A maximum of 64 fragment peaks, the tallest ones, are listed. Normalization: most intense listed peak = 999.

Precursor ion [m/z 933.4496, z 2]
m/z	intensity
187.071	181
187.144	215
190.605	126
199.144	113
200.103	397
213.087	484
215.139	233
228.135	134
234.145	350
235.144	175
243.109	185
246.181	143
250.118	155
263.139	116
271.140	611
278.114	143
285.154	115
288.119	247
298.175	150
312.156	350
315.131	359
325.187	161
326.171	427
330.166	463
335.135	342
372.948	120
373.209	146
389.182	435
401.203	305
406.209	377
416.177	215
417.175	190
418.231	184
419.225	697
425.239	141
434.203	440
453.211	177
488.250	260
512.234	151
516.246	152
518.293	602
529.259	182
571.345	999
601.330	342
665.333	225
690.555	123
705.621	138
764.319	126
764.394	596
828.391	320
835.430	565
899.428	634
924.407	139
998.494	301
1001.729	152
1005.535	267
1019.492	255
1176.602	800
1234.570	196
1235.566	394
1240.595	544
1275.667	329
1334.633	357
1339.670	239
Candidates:
  VGNYVVSEDGSGMPDIVK: 90%
Modified residues: none
Chemical formula: C80H128N20O29S
Theoretical neutral mass: 1864.8877 Da
Precursor error: -1.6 ppm
Share of listed intensity explained: 16%
Backbone bonds with an ion: 5 of 17
Species: Chlorobaculum tepidum
Residues whose order the peaks leave open: V1-N3, S7-M13, P14-I16, V17-K18
What each peak is:
571.345: y5
271.140: b3
434.203: b4
406.209: a4
1234.570: y12
417.175: b4-NH3
516.246: b5-NH3
246.181: y2

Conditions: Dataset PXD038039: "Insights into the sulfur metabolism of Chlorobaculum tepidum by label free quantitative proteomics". Source species: Chlorobaculum tepidum TLS. Sample details: material: whole cell lysate; time: 40 hours post incubation. enzyme=trypsin. Fragmentation used: HCD.